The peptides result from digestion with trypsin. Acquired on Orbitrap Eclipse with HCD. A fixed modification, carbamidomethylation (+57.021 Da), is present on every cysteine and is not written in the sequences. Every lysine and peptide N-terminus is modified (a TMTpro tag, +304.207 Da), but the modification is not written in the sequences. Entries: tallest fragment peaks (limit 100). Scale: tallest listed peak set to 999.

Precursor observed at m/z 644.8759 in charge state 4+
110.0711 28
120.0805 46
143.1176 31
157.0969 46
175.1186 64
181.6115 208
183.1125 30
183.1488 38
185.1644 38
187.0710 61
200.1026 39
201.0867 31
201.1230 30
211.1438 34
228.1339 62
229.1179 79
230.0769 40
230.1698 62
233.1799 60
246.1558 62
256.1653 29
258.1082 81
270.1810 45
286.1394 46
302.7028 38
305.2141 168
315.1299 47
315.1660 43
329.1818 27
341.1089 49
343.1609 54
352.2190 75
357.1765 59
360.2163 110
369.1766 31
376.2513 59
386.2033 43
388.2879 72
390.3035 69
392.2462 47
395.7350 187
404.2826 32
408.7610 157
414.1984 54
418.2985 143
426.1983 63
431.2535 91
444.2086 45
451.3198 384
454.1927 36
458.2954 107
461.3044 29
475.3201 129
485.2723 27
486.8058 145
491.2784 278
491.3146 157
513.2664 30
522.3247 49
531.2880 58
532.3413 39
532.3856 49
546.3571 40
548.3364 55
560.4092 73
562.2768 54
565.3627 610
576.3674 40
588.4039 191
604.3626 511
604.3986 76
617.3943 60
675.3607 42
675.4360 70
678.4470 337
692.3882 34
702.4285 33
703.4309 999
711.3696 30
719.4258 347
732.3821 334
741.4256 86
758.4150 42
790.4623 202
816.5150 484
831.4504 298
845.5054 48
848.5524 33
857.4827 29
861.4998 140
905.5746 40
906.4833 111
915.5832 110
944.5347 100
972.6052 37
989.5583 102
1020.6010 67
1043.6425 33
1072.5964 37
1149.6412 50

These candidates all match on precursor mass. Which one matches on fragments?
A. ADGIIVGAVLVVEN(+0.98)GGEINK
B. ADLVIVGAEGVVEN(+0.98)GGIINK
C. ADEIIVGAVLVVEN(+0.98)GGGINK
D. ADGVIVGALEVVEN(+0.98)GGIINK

B.

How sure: almost certain
Interpreted peaks:
internal VG 157.0969
internal EG 187.0710
internal AE 201.0867
internal DL-CO 201.1230
internal IN 228.1339
internal DL 229.1179
internal N(+0.98)GG 230.0769
internal GVV 256.1653
internal GAE 258.1082
internal IVG 270.1810
internal EGV 286.1394
cleaved tag 305.2141
internal GAEG 315.1299
internal N(+0.98)GGI 343.1609
internal VGAE 357.1765
b(1) 376.2513
y(1) 451.3198
b(2) 491.2784
y(2)-NH3 548.3364
y(2) 565.3627
a(3) 576.3674
b(3) 604.3626
a(4) 675.4360
y(3) 678.4470
b(4) 703.4309
y(12)-H2O++ 758.4150
b(5) 816.5150
y(14)++ 831.4504
y(5) 848.5524
y(6) 905.5746
b(6) 915.5832
b(7) 972.6052
y(7) 1020.6010
b(8) 1043.6425
y(8) 1149.6412